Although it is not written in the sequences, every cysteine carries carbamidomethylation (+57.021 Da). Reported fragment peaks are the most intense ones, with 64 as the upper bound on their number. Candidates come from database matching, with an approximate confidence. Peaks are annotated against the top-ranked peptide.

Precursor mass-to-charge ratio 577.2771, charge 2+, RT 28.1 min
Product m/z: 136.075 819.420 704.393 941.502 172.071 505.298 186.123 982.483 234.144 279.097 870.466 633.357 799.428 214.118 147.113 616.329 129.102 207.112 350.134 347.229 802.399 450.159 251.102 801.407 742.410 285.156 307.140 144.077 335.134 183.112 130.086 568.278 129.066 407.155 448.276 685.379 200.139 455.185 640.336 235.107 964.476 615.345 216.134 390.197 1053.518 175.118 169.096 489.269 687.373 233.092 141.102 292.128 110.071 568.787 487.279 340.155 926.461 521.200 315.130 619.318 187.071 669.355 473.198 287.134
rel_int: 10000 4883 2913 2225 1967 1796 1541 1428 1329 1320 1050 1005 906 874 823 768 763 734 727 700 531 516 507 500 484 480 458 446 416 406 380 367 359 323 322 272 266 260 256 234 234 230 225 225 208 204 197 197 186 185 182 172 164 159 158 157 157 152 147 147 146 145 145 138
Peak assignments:
136.08  imm Y
819.42  y8
704.39  y7
172.07  b2
505.30  y5
982.48  y9
234.14  y2
279.10  internal YD
633.36  y6
147.11  y1
616.33  y6-NH3
129.10  y1-H2O
207.11  internal AY-CO
350.13  internal AYD
347.23  y3
802.40  y8-NH3
450.16  b4
251.10  internal YD-CO
801.41  y8-H2O
307.14  a3
144.08  a2
335.13  b3
130.09  y1-NH3
448.28  y4
235.11  internal AY
964.48  y9-H2O
615.35  y6-H2O
216.13  y2-H2O
1053.52  y10
687.37  y7-NH3
521.20  b5
315.13  internal DAQ
187.07  internal DA
287.13  internal QGT
Best match: (carb)-GAYDAQGTLSK
Certainty: 90%
Modifications: carbamylation on the N-terminus | Chemical formula: C48H76N14O19 | Calculated monoisotopic mass: 1152.5411 Da | Mass error: -1.3 ppm | Explained intensity: 75% | Bonds covered: 10 of 10 | Observed mass: 1152.540 Da | Order taken from the database: none

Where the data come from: The study's record names Homo sapiens and Mus musculus. Conditions of this sample: strain: C57BL/6; material: cerebellum; genotype: wild type; extract: whole tissue lysate (8 M urea); method: Orbitrap Exploris 480. Enzyme used for proteolysis: trypsin. Ions fragmented via HCD.